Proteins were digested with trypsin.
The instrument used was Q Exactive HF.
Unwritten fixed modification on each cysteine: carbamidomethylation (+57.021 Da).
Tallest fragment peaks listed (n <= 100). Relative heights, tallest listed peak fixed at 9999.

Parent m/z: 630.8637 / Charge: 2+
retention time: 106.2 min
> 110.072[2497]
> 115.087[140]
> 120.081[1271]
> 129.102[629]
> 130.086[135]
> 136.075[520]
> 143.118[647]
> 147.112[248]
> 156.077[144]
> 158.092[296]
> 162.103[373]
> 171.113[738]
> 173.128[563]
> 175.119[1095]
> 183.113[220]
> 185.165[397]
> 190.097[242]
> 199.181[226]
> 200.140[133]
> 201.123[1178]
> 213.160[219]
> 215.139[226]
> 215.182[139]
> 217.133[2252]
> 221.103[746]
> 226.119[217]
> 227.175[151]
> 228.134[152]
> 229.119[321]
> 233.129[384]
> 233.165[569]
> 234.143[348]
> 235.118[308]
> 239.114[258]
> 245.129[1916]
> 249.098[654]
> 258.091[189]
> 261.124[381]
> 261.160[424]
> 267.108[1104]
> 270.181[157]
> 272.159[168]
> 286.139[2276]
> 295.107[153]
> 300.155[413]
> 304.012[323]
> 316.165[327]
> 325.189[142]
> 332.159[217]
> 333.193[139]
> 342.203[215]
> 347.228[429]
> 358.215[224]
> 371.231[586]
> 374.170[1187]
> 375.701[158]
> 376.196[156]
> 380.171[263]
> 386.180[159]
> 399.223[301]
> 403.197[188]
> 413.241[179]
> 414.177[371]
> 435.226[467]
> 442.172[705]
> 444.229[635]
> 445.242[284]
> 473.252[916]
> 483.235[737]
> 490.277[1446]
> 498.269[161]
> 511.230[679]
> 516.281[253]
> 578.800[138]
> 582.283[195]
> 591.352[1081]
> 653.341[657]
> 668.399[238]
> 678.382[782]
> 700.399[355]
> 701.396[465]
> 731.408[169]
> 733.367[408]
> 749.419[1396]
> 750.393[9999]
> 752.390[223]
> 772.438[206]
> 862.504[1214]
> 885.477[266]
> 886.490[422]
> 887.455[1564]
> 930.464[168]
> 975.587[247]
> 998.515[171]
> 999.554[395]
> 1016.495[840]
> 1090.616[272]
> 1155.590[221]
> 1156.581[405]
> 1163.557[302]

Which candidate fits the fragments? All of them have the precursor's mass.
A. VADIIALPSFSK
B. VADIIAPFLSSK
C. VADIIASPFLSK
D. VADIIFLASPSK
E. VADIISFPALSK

Answer: C, VADIIASPFLSK. Matched ions (b and y): 10 for A, 10 for B, 12 for C, 9 for D and 10 for E.

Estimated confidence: 99%
Explained peaks: y(1) 147.11, y(2) 234.14, y(3) 347.23, y(5) 591.35, y(6) 678.38, y(7) 749.42, y(8) 862.50, y(9) 975.59, y(10) 1090.62, b(2) 171.11, b(3) 286.14, b(4) 399.22, y(1)-H2O 129.10, y(1)-NH3 130.09, y(7)-H2O 731.41, a(2) 143.12, a(4) 371.23, imm(F) 120.08